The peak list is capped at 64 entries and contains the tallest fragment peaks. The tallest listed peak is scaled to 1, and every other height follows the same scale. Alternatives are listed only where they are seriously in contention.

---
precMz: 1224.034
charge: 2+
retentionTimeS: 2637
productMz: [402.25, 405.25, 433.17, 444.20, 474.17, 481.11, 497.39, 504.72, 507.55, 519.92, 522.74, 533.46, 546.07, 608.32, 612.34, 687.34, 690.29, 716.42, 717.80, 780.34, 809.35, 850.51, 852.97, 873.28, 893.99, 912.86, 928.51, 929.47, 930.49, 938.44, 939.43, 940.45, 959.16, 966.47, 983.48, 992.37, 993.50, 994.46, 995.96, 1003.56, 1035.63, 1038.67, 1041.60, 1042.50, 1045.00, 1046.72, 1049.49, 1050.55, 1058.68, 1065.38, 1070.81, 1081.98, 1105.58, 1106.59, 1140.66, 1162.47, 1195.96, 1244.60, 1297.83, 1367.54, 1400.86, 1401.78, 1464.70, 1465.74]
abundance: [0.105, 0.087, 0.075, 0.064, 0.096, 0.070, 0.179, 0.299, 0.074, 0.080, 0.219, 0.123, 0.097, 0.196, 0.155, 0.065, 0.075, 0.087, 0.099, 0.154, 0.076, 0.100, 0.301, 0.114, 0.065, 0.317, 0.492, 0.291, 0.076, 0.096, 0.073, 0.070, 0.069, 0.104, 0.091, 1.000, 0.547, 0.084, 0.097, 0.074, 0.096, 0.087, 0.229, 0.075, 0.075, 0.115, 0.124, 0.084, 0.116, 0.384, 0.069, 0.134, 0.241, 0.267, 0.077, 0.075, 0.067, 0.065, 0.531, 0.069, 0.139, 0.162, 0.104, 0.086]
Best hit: YLQM(+15.99)SDDNPYVIPDM(+15.99)EPTMR, favoured, 75% / YLQM(+15.99)SDDNPYVIPDMEPTM(+15.99)R, outside chance, 15%
Positional isomers that this scan does not fully resolve.
Neutral mass: 2446.053 Da
Peak annotations, assuming the first: 780.34: y6, 992.37: y8, 1105.58: y9, 1367.54: y11, 1464.70: y12, 405.25: b3, 983.48: b8, 966.47: b8-17, 993.50: y8 iso1, 1465.74: y12 iso1

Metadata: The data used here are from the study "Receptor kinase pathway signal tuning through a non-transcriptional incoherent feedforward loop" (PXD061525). Sample origin: Arabidopsis thaliana. The sample: treatment: CLE45 peptide; material: roots; dose: 20 nM; time: 3 h treatment; extract: anti-GFP immunoprecipitate, gel lane 15-250 kDa. The proteins had been digested by trypsin. Instrument used: Orbitrap Fusion. Fragment tolerance: 0.5 m/z.